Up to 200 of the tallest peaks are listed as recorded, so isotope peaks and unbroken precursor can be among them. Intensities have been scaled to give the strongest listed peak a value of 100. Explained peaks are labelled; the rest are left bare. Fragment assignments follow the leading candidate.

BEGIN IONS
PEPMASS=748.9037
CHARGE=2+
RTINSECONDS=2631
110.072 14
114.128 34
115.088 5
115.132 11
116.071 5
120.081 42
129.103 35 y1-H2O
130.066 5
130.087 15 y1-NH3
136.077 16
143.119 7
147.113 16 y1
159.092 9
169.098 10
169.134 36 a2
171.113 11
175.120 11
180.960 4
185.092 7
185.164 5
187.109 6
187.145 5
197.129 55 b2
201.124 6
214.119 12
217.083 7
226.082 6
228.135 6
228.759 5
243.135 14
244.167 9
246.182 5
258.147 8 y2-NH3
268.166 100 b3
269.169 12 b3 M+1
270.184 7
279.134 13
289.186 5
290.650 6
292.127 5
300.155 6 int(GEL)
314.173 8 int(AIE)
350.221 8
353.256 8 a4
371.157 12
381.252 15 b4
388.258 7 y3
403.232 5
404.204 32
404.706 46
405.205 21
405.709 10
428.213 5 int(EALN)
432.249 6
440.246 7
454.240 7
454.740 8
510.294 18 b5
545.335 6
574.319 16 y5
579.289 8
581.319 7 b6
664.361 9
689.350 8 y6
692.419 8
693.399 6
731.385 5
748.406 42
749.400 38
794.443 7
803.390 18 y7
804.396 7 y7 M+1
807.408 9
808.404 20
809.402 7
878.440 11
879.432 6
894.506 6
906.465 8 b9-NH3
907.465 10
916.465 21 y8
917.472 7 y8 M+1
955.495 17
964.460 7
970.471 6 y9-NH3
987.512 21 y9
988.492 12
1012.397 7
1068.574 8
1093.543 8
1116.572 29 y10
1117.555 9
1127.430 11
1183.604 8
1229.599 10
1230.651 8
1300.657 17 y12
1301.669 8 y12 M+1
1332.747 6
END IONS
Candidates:
* (+26)-VAAIEALNDGELQK (85%)
Precursor mass error: +3.1 ppm; Matched intensity: 40%; Bond coverage: 10 of 13; Order not fixed by the main ion series: V1-A2, G10-E11, L12-Q13

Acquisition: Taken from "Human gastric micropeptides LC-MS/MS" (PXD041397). organism=Homo sapiens. Digestion of the proteins employed trypsin. Data acquired on Orbitrap Fusion Lumos.